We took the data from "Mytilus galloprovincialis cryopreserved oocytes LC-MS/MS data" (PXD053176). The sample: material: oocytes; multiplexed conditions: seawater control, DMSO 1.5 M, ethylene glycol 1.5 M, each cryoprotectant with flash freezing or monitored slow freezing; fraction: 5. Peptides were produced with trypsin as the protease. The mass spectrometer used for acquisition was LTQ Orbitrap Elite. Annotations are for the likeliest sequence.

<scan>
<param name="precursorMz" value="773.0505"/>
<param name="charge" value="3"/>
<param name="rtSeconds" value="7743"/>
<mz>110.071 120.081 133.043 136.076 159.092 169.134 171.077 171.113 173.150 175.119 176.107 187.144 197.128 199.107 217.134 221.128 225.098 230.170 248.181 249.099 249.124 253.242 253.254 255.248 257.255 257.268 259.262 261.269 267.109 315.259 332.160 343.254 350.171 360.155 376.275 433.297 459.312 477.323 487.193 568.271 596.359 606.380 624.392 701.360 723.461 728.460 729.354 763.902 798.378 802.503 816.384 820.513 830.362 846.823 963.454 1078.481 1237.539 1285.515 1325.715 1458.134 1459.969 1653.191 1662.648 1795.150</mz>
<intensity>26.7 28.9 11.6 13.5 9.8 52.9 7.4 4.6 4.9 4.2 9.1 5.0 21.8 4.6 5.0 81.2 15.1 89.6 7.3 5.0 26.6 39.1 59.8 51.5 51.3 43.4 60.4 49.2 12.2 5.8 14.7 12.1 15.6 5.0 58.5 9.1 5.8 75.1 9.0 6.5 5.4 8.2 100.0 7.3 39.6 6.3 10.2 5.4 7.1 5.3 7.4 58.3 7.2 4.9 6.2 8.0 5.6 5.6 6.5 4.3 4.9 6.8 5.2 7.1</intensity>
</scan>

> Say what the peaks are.
376.275: y1 +K(+229.16)
477.323: y2 +T
624.392: y3 +F
723.461: y4 +V
820.513: y5 +P
249.124: b2 +TF
350.171: b3 +T
729.354: b6 +LEH
816.384: b7 +S
963.454: b8 +F
1078.481: b9 +D
459.312: y2-H2O
606.380: y3-H2O
802.503: y5-H2O
332.160: b3-H2O
798.378: b7-H2O
221.128: a2
701.360: a6
169.134: internal PV-CO
171.113: internal TP-CO
197.128: internal PV
199.107: internal TP
225.098: internal HS
249.099: internal EH-H2O
267.109: internal EH
487.193: internal HSFD
110.071: imm. H
120.081: imm. F
133.043: imm. C(cam)
230.170: tag ion

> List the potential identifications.
TFTLEHSFDTGC(+57.02)TPVFTK(+229.16)
Match confidence: very high, 99%

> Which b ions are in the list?
b2, b3, b6, b7, b8 and b9.

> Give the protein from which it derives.
ER membrane protein complex subunit 10 (MGAL_10B032936, A0A8B6BNW5), residues 11 to 28.

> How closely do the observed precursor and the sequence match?
The calculated m/z equals 773.0506; accordingly, the error equals -0.1 ppm.